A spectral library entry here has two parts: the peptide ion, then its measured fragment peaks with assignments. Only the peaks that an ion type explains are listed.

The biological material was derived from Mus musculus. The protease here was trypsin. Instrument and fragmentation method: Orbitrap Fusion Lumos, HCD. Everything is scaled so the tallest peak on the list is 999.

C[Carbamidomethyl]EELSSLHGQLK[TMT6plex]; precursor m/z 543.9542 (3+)
133.043|147 (a1)
195.088|53 (int. HG)
230.170|85 (intact tag)
241.082|27 (int. EE-H2O)
251.150|34 (int. LH)
259.093|28 (int. EE)
262.086|274 (a2)
272.070|28 (b2-H2O)
290.081|173 (b2)
323.147|28 (int. HGQ)
376.276|257 (y1)
397.741|29 (y5-NH3²⁺)
401.113|28 (b3-H2O)
406.254|338 (y5²⁺)
419.124|126 (b3)
425.215|34 (int. SSLH)
436.231|23 (int. LHGQ)
462.796|33 (y6²⁺)
489.360|248 (y2)
506.312|48 (y7²⁺)
549.828|126 (y8²⁺)
600.393|51 (y3-NH3)
606.370|72 (y9²⁺)
617.419|188 (y3)
657.414|70 (y4-NH3)
661.885|55 (y10-H2O²⁺)
670.891|66 (y10²⁺)
674.440|999 (y4)
726.407|24 (y11-H2O²⁺)
735.412|24 (y11²⁺)
811.499|318 (y5)
924.583|31 (y6)
1011.615|25 (y7)
1098.647|26 (y8)
Estimated confidence: firm, 99%

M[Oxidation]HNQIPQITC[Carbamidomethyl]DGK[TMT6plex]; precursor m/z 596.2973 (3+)
133.043|68 (imm(C(cam)))
198.124|91 (int. PQ-CO)
221.103|121 (b2-CH4SO)
226.119|523 (int. PQ)
230.170|201 (intact tag)
243.109|58 (int. NQ)
262.085|38 (int. TC[Carbamidomethyl])
276.065|43 (int. C[Carbamidomethyl]D)
285.102|242 (b2)
339.203|97 (int. QIP)
354.681|85 (y4²⁺)
356.193|46 (int. NQI)
369.173|37 (b6²⁺)
376.276|233 (y1)
380.168|37 (int. HNQ)
381.134|44 (b3-H2O)
399.145|148 (b3)
433.203|42 (b7²⁺)
433.297|982 (y2)
463.205|100 (b4-CH4SO)
493.252|36 (int. HNQI)
499.208|69 (a4)
510.177|34 (b4-NH3)
527.203|680 (b4)
530.312|57 (y3-H2O)
548.324|779 (y3)
574.303|34 (y8²⁺)
576.289|162 (b5-CH4SO)
612.292|280 (a5)
622.277|53 (b5-H2O)
623.261|71 (b5-NH3)
640.287|999 (b5)
690.344|35 (y4-H2O)
691.328|52 (y4-NH3)
708.355|685 (y4)
737.341|40 (b6)
791.392|54 (y5-H2O)
801.400|72 (b7-CH4SO)
809.402|776 (y5)
865.398|250 (b7)
904.477|32 (y6-H2O)
922.486|263 (y6)
1033.522|44 (y7-NH3)
Estimated confidence: good, 95%

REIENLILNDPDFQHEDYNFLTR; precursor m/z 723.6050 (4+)
120.081|96 (imm(F))
175.119|92 (y1)
185.092|44 (int. DP-CO)
213.087|156 (int. DP)
228.134|43 (int. NL)
230.077|52 (int. ND)
276.166|59 (y2)
328.114|52 (int. DPD)
343.161|43 (int. LND)
360.155|85 (int. PDF)
389.250|60 (y3)
399.235|81 (b3)
488.214|56 (int. PDFQ)
500.283|34 (a4)
528.277|211 (b4)
536.318|45 (y4)
597.781|114 (y9²⁺)
614.325|113 (a5)
625.293|67 (b5-NH3)
642.320|999 (b5)
650.362|69 (y5)
652.805|33 (y10-H2O²⁺)
727.409|734 (a6)
735.343|48 (y11²⁺)
735.846|49 (y11²⁺+i)
738.378|30 (b6-NH3)
754.315|36 (int. PDFQHE)
755.404|833 (b6)
792.857|41 (y12²⁺)
813.425|298 (y6)
832.377|33 (y13-H2O²⁺)
832.876|81 (y13-NH3²⁺)
840.493|257 (a7)
841.383|251 (y13²⁺)
841.885|351 (y13²⁺+i)
868.488|311 (b7)
928.451|283 (y7)
953.579|28 (a8)
981.572|39 (b8)
1012.461|32 (y16²⁺)
1039.483|31 (y8-H2O)
1057.494|366 (y8)
1194.553|548 (y9)
1304.602|44 (y10-H2O)
1305.589|97 (y10-NH3)
1322.611|127 (y10)
1469.681|89 (y11)
1584.706|44 (y12)
1585.709|47 (y12+i)
1681.758|34 (y13)
1682.763|54 (y13+i)
Estimated confidence: firm, 99%

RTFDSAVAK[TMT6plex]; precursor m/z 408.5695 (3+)
120.081|27 (imm(F))
143.118|38 (int. AV-CO)
171.113|13 (int. AV)
230.170|122 (intact tag)
241.129|37 (b2-NH3)
258.156|32 (b2)
359.249|16 (y1-NH3)
376.276|472 (y1)
377.230|38 (a3)
388.198|16 (b3-NH3)
405.225|89 (b3)
447.313|999 (y2)
502.241|26 (b4-H2O)
503.225|136 (b4-NH3)
520.251|677 (b4)
546.381|156 (y3)
579.289|85 (a5)
589.273|244 (b5-H2O)
590.256|33 (b5-NH3)
607.284|430 (b5)
650.326|591 (a6)
660.310|31 (b6-H2O)
678.320|275 (b6)
749.394|81 (a7)
777.389|15 (b7)
Estimated confidence: firm, 99%